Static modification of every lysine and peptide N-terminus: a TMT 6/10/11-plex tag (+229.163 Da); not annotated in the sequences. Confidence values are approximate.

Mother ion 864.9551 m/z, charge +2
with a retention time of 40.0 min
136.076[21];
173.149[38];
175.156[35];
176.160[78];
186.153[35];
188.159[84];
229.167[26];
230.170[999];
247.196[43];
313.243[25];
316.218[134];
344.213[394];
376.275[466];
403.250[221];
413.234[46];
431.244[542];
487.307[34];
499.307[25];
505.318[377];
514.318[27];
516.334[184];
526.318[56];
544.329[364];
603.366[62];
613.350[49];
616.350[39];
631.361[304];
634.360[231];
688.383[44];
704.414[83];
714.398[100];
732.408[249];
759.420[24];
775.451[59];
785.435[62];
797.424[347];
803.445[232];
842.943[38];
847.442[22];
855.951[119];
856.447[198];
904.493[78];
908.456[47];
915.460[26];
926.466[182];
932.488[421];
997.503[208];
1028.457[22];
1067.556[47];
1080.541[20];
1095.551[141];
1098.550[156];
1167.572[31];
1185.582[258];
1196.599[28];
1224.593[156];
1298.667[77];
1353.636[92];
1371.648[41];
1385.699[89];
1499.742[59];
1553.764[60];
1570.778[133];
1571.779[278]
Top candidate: NSLSTAEYEEK (prob. 0.99)
Mods: only the fixed ones | Elemental formula: C69[13C]8H123N15[15N]2O27 | Calculated monoisotopic mass: 1727.8983 Da | Share of listed intensity explained: 88% | Backbone bonds with an ion: 10 of 10 | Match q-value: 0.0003 | From protein: Tiggrin (Tig, Q9VMD9) | Protein positions: 1236-1246 | Organism: Drosophila melanogaster | Observed mass: 1727.896 Da
Interpreted peaks: 136.076: Imm-Y; 230.170: whole tag; 316.218: a1; 344.213: b1; 376.275: y1; 403.250: a2; 413.234: b2-H2O; 431.244: b2; 487.307: y2-H2O; 505.318: y2; 516.334: a3; 526.318: b3-H2O; 544.329: b3; 603.366: a4; 613.350: b4-H2O; 616.350: y3-H2O; 631.361: b4; 634.360: y3; 704.414: a5; 714.398: b5-H2O; 732.408: b5; 775.451: a6; 785.435: b6-H2O; 797.424: y4; 803.445: b6; 855.951: precursor-H2O 2+; 856.447: precursor-NH3 2+; 904.493: a7; 908.456: y5-H2O; 915.460: b7-NH3; 926.466: y5; 932.488: b7; 997.503: y6; 1067.556: a8; 1080.541: y7-H2O; 1095.551: b8; 1098.550: y7; 1167.572: y8-H2O; 1185.582: y8; 1196.599: a9; 1224.593: b9; 1298.667: y9; 1353.636: b10; 1385.699: y10

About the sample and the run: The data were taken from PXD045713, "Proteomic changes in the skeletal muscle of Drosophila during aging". The sample was prepared from Drosophila melanogaster. Digestion protease: trypsin. Tandem mass spectra were obtained on Orbitrap Fusion by means of HCD fragmentation.